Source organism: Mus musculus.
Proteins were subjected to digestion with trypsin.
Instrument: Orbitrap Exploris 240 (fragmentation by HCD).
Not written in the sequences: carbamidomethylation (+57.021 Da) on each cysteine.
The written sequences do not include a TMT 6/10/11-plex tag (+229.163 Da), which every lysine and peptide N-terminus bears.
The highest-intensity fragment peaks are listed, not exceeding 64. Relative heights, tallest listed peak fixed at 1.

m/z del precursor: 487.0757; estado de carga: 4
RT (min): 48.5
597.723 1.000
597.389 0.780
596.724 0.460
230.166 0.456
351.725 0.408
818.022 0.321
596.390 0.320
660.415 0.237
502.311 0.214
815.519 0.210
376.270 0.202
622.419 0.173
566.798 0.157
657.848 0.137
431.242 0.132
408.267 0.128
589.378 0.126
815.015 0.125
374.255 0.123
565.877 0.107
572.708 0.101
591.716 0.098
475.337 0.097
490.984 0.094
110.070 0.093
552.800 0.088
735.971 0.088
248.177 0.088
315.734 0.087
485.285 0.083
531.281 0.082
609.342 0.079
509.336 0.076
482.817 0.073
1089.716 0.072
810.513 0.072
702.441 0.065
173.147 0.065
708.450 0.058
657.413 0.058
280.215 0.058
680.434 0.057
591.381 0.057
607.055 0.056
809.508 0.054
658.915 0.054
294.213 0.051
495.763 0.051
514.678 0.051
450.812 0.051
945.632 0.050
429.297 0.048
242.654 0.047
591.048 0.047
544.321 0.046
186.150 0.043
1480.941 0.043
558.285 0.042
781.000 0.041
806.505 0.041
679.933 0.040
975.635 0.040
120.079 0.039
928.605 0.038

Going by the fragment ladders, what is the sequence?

For the precursor at m/z 487.0757 in charge state 4+, the neutral mass is 1944.274 Da.

We read the y series from the C-terminus, starting from water plus a proton (19.018):
y1 376.270: +357.252 = K(+229.16)
y2 475.337: +99.067 = V
y3 589.378: +114.041 = N
y4 660.415: +71.037 = A
The last y ion falls 1284.87 short of MH+, which corresponds to an unresolved gap

Reading from the N-terminal end, the b series starts at a proton (1.007):
b2 702.441: +701.434 = a gap, perhaps D + K(+229.16), after taking off the terminal +229.16
b3 815.519: +113.078 = L/I
b4 928.605: +113.086 = L/I

b 928.605 plus y 660.415 differs from the neutral mass plus two protons by 357.27 = K(+229.16)

That gives [701.434 Da]LLKANVK; these steps do not settle the rest. Each L may be isoleucine.

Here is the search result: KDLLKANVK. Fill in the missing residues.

701.434 Da is (+229.16)-K(+229.16)D, whose residues add up to 701.448.
Whole peptide: calculated 1944.291 Da, measured 1944.274.

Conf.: confident
Assigned peaks:
tag ion 230.166
b1 2+ 294.213
b2 2+ 351.725
y1 376.270
b3 2+ 408.267
y2 475.337
precursor-NH3 4+ 482.817
b7 3+ 490.984
y5 2+ 509.336
y6 2+ 565.877
y3 589.378
y7 2+ 622.419
y4 660.415
y8 2+ 679.933
y8 2+ iso1 680.434
b2 702.441
b7 2+ 735.971
b3 815.519
b4 928.605